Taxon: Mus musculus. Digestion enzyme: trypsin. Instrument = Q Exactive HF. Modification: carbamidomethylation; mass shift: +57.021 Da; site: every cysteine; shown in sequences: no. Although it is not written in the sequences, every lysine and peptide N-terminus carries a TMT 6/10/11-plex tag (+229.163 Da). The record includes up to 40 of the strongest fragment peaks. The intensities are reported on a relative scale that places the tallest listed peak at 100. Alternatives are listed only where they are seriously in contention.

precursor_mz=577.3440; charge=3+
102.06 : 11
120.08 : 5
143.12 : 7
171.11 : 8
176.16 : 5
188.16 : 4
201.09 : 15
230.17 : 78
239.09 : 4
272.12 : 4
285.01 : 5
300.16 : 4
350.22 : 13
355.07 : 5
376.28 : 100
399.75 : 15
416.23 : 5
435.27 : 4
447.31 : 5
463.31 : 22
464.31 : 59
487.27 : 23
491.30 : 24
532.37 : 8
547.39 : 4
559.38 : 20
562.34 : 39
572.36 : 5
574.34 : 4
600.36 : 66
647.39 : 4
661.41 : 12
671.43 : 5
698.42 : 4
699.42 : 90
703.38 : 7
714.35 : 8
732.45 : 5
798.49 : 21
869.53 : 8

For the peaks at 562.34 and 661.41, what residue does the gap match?
With a residue mass of 99.07, valine (V) matches the gap of 99.07.

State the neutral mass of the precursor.
It is 1729.010 Da, since (m/z − 1.00728) × 3 gives that value.

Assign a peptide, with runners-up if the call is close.
DAALVVAEAVADK [firm]

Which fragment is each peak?
376.28 -> y1 | 699.42 -> b5 | 230.17 -> tag ion | 600.36 -> b4 | 562.34 -> y3 | 491.30 -> y2 | 487.27 -> b3 | 798.49 -> b6 | 201.09 -> int. AE | 661.41 -> y4 | 102.06 -> imm. E | 171.11 -> int. VA | 869.53 -> b7 | 143.12 -> int. VA-CO | 572.36 -> a4 | 671.43 -> a5 | 732.45 -> y5 | 416.23 -> b2 | 272.12 -> int. AEA | 300.16 -> int. VAE

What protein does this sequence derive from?
Ran GTPase-activating protein 1 (Rangap1, P46061), residues 308 to 320.

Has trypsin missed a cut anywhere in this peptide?
None.